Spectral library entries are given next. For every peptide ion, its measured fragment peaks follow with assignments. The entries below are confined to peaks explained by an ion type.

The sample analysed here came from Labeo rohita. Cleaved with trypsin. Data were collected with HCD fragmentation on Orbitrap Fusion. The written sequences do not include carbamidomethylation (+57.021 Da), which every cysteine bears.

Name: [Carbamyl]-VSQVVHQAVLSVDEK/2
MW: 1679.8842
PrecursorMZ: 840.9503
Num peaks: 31
101.070 26 immonium Q
115.085 27 a1
129.101 100 y1-H2O
143.080 19 b1
147.111 43 y1
212.101 17 b2-H2O
230.110 24 b2
258.142 42 y2-H2O
276.153 64 y2
315.165 37 SQV internal
340.157 31 b3-H2O
358.168 57 b3
391.179 58 y3
411.220 82 b7^2
457.237 62 b4
490.251 22 y4
563.289 21 y10^2
577.282 41 y5
690.360 38 y6
693.357 19 b6
769.904 38 y14^2
789.434 17 y7
821.409 27 b7
832.426 37 precursor-NH3^2
860.462 29 y8
892.455 38 b8
988.517 44 y9
991.504 42 b9
1224.651 57 y11
1323.712 21 y12
1405.721 27 b13
Match probability: 85%

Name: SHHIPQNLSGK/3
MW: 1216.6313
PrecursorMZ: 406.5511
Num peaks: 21
101.070 19 immonium Q
110.070 74 immonium H
129.101 98 y1-H2O
130.085 27 y1-NH3
147.112 40 y1
204.133 28 y2
223.152 13 HI-CO internal
225.097 38 b2
226.118 22 PQ internal
251.149 20 HI internal
286.646 16 b5^2
291.164 43 y3
344.144 63 b3-H2O
362.155 100 b3
363.689 15 y7-NH3^2
372.199 19 y7^2
404.247 14 y4
475.239 49 b4
518.289 19 y5
646.346 14 y6
743.394 15 y7
Match probability: 99%